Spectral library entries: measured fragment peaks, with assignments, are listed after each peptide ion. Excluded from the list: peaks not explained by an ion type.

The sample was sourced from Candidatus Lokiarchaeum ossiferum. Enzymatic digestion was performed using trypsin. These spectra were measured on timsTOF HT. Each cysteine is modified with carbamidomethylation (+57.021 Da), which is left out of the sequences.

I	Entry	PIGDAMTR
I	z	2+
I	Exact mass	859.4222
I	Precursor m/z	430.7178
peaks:
650.292   100.0% = y6; 763.373   56.0% = y7; 478.246   18.3% = y4; 668.297   5.2% = b7-H2O; 461.214   4.7% = y4-NH3; 593.268   3.6% = y5;
686.316   3.0% = b7; 259.139   2.9% = y2-NH3; 454.227   2.3% = b5; 268.164   2.1% = b3; 421.715   2.0% = prec-H2O++; 407.203   1.9% = y3
Estimated confidence: near certain, 99%

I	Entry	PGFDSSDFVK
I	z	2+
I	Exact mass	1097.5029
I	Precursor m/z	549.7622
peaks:
1001.456   100.0% = y9; 944.436   51.0% = y8; 797.366   46.0% = y7; 706.268   30.1% = b7; 682.341   24.4% = y6; 853.334   15.0% = b8;
417.174   12.5% = b4; 393.247   12.5% = y3; 541.250   8.8% = prec-NH3++; 952.411   7.9% = b9; 591.240   6.6% = b6; 688.251   4.6% = b7-H2O
Estimated confidence: near certain, 99%

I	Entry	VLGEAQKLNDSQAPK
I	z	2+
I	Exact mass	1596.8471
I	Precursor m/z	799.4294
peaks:
556.292   100.0% = y10-NH3++; 872.436   90.2% = y8; 839.515   65.7% = b8; 749.902   57.8% = y14++; 677.854   53.0% = b13++; 530.289   43.2% = y5;
645.320   42.7% = y6; 628.288   41.8% = y6-NH3; 598.316   40.4% = b6; 1000.536   35.7% = y9; 693.352   33.3% = y13++; 726.419   32.4% = b7;
759.370   29.1% = y7
Estimated confidence: near certain, 99%